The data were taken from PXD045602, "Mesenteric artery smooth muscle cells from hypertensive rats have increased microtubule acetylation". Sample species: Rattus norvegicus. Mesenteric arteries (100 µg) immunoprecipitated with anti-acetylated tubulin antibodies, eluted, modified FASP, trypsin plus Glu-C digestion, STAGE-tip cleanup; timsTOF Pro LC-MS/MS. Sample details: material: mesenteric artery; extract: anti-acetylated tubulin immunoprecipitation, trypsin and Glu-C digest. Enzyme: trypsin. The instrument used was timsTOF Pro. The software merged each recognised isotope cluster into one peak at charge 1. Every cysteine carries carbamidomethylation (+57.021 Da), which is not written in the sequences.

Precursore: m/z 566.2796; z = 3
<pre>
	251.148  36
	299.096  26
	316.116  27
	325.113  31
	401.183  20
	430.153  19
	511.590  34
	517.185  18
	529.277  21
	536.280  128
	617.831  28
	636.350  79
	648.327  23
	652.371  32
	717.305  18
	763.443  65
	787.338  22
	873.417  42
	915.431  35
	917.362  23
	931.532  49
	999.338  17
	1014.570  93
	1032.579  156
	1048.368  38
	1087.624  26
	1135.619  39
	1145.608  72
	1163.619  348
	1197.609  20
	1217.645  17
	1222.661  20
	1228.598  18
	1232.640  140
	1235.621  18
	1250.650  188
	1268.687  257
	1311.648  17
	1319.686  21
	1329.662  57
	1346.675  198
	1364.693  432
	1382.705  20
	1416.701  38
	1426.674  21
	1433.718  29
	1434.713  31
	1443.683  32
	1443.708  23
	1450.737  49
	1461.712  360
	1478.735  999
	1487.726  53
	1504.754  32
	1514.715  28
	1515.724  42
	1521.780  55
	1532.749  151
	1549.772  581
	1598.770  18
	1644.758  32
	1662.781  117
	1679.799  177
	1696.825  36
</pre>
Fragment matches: no assignments
Shortlist: no peptide assigned
Neutral mass: 1695.817 Da